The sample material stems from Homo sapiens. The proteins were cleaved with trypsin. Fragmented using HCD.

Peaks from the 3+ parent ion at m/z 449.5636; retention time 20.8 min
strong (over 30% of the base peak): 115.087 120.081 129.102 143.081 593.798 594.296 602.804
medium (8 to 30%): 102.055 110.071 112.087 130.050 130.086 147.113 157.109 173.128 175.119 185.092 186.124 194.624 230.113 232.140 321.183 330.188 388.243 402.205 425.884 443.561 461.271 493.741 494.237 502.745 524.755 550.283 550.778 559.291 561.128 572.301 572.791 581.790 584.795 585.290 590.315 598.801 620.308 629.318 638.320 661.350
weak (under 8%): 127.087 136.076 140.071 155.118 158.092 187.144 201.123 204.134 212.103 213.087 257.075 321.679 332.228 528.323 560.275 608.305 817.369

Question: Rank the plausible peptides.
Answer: AASLTEDRDRGR
Conf.: secure

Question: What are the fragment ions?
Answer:
175.119 y1
232.140 y2
388.243 y3
194.624 y3^2
330.188 y5^2
502.745 y8^2
559.291 y9^2
602.804 y10^2
402.205 y10^3
638.320 y11^2
425.884 y11^3
143.081 b2
230.113 b3
157.109 y1-H2O
158.092 y1-NH3
321.183 y5-H2O^2
321.679 y5-NH3^2
493.741 y8-H2O^2
494.237 y8-NH3^2
550.283 y9-H2O^2
550.778 y9-NH3^2
593.798 y10-H2O^2
594.296 y10-NH3^2
629.318 y11-H2O^2
212.103 b3-H2O
115.087 a2
443.561 prec-H2O^3
173.128 int(SL-CO)
201.123 int(SL)
102.055 Imm-E
112.087 Imm-R-NH3